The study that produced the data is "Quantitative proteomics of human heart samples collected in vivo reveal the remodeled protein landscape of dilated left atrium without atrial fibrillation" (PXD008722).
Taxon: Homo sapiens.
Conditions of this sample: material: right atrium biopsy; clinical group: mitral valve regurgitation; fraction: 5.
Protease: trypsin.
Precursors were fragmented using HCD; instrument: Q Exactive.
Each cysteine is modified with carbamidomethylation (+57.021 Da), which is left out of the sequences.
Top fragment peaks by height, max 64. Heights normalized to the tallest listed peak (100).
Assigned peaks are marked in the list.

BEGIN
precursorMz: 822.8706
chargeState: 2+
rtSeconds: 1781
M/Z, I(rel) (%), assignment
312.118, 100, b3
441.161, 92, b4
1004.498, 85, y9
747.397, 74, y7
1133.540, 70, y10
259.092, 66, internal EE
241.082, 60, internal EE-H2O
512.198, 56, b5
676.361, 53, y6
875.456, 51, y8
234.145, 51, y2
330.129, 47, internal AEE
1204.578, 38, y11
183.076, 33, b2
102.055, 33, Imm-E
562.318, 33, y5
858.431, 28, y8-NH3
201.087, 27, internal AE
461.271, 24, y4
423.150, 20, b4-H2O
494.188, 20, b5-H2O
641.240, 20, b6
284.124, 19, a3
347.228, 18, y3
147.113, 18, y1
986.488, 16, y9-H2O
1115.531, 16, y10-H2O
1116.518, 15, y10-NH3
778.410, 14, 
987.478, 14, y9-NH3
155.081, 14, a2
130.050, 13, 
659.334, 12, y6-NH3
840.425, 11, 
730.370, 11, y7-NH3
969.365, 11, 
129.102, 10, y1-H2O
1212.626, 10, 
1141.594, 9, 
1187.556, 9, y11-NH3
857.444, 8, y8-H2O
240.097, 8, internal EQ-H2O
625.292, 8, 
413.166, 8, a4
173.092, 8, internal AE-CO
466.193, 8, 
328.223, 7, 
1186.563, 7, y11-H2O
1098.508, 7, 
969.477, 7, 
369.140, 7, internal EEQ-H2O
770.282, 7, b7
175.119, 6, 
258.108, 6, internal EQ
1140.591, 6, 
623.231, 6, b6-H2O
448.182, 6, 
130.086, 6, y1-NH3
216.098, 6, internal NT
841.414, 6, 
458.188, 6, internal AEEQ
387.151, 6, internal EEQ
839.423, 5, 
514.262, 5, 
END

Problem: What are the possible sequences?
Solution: {"[-17.0265]-QAEEAEEQANTNLSK": "99%"}

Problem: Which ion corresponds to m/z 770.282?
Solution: The peak at m/z 770.282 belongs to b7, i.e. the first 7 residues (QAEEAEE), charge 1+.

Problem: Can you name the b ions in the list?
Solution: b2, b3, b4, b5, b6 and b7.

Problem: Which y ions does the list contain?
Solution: y1, y2, y3, y4, y5, y6, y7, y8, y9, y10 and y11.